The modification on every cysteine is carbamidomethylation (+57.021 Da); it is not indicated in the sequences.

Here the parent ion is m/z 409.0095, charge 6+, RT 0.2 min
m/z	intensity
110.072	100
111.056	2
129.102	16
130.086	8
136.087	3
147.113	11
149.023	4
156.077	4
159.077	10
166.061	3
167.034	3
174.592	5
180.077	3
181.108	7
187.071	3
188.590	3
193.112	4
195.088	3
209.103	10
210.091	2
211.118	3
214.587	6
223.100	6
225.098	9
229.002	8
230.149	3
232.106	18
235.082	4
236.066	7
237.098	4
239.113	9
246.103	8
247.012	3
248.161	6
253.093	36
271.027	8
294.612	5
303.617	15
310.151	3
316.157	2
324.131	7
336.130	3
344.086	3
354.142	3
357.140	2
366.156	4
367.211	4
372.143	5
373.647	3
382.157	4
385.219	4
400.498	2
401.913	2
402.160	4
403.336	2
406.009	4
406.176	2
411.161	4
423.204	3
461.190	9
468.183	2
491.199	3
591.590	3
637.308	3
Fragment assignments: 147.113 -> y1; 248.161 -> y2; 385.219 -> y3; 193.112 -> y3^2; 637.308 -> y5; 423.204 -> y7^2; 591.590 -> y16^3; 253.093 -> b2; 354.142 -> b3; 491.199 -> b4; 246.103 -> b4^2; 303.617 -> b5^2; 411.161 -> b8^2; 382.157 -> b11^3; 129.102 -> y1-H2O; 130.086 -> y1-NH3; 230.149 -> y2-H2O; 367.211 -> y3-H2O; 310.151 -> y5-H2O^2; 235.082 -> b2-H2O; 336.130 -> b3-H2O; 237.098 -> b4-H2O^2; 294.612 -> b5-H2O^2; 373.647 -> b7-H2O^2; 402.160 -> b8-H2O^2; 225.098 -> a2; 406.009 -> precursor-H2O^6; 406.176 -> precursor-NH3^6; 159.077 -> internal AS; 181.108 -> internal AH-CO; 187.071 -> internal DA; 209.103 -> internal AH; 211.118 -> internal HT-CO; 239.113 -> internal HT; 324.131 -> internal HDA; 461.190 -> internal AHDH; 110.072 -> imm H
First choice: DHTHDASGAHDHAHDHAHDHTK [confident, 99%]
Molecular formula: C99H137N39O36 | Monoisotopic mass: 2448.0088 Da | Matched intensity: 74% | From protein: Fetuin B (fetub, A0A1S3KK24)

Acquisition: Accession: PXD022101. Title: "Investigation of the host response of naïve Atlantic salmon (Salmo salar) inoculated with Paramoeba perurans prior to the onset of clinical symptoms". Sample species: Salmo salar. Sample details: material: blood serum. The proteins underwent trypsin digestion. Which instrument and fragmentation? Q Exactive and HCD.